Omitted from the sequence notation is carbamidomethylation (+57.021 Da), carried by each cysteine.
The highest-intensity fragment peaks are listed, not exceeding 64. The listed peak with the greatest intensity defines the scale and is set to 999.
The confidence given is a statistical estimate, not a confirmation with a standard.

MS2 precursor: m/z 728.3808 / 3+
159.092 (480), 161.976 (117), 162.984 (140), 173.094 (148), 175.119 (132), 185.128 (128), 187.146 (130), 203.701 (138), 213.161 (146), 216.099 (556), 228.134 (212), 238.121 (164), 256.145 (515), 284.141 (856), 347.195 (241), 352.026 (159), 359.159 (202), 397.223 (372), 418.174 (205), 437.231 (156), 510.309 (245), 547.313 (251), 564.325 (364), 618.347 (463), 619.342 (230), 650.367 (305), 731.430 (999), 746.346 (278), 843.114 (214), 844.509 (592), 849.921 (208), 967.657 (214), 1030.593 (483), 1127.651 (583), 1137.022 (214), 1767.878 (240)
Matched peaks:
347.20	y3 +AEK
547.31	y5 +SI
618.35	y6 +A
731.43	y7 +L
844.51	y8 +L
1030.59	y9 +W
1127.65	y10 +P
564.33	y10(2+)
216.10	b2 +TN
418.17	b4 +MA
746.35	b7 +TNL
173.09	internal AT
185.13	internal LA
228.13	internal NL
256.15	internal PW-28
284.14	internal PW
397.22	internal PWL
510.31	internal PWLL
159.09	immonium W
Best candidate: TNMATNLYFPWLLASIAEK (confidence 0.99)
PTMs: none; Molecular formula: C102H155N23O28S; Mass error: +3.3 ppm; Bond coverage: 10 of 18; Measured neutral mass: 2182.121 Da

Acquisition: The peptides result from digestion with trypsin. Fragmentation type: HCD.